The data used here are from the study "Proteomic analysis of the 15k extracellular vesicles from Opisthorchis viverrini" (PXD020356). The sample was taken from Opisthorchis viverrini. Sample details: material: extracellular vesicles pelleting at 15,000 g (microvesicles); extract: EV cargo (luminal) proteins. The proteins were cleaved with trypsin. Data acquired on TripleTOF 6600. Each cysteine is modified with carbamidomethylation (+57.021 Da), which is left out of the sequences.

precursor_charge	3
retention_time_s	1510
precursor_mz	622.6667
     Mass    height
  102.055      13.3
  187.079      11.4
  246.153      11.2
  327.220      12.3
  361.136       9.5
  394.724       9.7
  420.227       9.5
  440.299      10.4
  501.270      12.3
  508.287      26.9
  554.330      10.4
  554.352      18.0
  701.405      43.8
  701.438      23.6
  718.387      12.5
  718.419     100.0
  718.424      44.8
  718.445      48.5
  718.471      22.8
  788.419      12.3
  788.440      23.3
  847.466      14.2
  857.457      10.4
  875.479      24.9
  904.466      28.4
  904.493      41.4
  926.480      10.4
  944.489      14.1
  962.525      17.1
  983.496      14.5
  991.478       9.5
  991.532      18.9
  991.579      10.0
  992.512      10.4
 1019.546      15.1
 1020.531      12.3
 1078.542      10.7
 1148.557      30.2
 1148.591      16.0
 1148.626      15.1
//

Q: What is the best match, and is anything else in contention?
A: RAVIGGFSSSGEPLYVAR
How sure: 0.99

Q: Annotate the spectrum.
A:
immonium E: 102.055
y2: 246.153
b3: 327.220
int SSGE: 361.136
b8++: 394.724
b4: 440.299
b11-H2O++: 501.270
y4: 508.287
b6: 554.352
b7: 701.405
y6: 718.424
b8: 788.440
y7: 847.466
b9-H2O: 857.457
b9: 875.479
y8: 904.493
b10-H2O: 944.489
y9: 991.532
b11: 1019.546
y10: 1078.542
b12: 1148.557

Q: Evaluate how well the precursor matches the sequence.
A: From the calculated m/z, 622.6671, an error of -0.7 ppm follows.

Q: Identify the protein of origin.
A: Uncharacterized protein (T265_03769, A0A074ZV21), residues 135 to 152 (not unique: other genes encoding it, 2).

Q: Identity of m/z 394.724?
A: Ion b8++ is the peak at m/z 394.724: the first 8 residues (RAVIGGFS), charge 2+.